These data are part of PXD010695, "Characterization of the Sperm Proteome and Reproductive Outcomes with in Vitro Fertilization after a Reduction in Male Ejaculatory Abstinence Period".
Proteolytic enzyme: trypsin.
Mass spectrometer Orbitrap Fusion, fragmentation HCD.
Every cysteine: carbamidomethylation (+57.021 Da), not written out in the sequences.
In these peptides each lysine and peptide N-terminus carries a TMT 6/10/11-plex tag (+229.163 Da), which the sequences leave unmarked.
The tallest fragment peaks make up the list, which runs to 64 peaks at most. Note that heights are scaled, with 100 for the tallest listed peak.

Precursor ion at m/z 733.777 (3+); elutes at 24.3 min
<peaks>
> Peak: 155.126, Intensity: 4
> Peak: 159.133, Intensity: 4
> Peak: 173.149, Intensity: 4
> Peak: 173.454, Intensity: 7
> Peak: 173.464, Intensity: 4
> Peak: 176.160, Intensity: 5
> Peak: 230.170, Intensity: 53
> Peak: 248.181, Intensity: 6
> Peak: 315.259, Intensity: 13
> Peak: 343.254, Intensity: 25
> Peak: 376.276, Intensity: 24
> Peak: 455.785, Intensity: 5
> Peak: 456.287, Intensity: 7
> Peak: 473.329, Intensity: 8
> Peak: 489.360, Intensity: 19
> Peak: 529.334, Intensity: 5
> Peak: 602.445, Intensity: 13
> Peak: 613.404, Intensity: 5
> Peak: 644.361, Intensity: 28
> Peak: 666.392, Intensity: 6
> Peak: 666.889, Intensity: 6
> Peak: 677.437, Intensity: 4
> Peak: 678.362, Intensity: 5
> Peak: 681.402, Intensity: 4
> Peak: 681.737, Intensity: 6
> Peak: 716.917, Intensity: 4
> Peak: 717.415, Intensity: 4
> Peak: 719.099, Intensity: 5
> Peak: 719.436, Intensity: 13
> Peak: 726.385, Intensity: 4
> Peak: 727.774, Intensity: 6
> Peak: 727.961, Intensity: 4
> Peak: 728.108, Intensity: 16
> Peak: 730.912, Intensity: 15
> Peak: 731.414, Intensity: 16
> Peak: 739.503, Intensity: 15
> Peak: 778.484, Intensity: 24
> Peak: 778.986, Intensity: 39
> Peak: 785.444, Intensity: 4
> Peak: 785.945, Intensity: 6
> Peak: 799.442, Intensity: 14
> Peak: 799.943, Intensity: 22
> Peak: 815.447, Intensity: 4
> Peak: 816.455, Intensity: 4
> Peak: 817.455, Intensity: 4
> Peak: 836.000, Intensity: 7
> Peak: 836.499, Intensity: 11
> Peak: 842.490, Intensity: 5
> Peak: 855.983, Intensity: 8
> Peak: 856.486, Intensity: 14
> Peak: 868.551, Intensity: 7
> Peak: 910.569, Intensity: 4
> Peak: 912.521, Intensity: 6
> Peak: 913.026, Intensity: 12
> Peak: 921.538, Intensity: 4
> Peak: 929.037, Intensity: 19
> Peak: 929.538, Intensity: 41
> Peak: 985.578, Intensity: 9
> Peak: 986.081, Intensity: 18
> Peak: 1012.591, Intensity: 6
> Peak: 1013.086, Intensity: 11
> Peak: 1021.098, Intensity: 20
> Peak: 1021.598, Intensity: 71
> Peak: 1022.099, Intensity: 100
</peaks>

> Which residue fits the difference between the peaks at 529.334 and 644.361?
The observed gap, 115.027, agrees with the residue mass of aspartate (D), 115.027.

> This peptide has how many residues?
12 amino acid residues.

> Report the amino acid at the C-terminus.
Lysine, i.e. K.

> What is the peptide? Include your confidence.
IWDTTQKEHLLK, secure

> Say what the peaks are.
cleaved tag 230.17 | a_1 315.26 | b_1 343.25 | y_1 376.28 | y_2 489.36 | b_2 529.33 | y_3 602.45 | y_6^2+ 613.40 | b_3 644.36 | b_7^2+ 666.39 | b_7^2+ 13C 666.89 | y_7^2+ 677.44 | p-H2O^3+ 727.77 | y_8^2+ 727.96 | p-NH3^3+ 728.11 | b_8^2+ 730.91 | b_8^2+ 13C 731.41 | y_4 739.50 | y_9^2+ 778.48 | y_9^2+ 13C 778.99 | b_9^2+ 799.44 | b_9^2+ 13C 799.94 | y_10^2+ 836.00 | y_10^2+ 13C 836.50 | b_10^2+ 855.98 | b_10^2+ 13C 856.49 | y_5 868.55 | b_11^2+ 912.52 | b_11^2+ 13C 913.03 | y_11^2+ 929.04 | y_11^2+ 13C 929.54

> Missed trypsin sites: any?
1, after K7.

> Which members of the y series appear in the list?
y1, y2, y3, y4, y5, y6, y7, y8, y9, y10 and y11.

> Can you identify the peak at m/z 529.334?
The ion b_2 gives the peak at m/z 529.334; it corresponds to the first 2 residues (IW), charge 1+.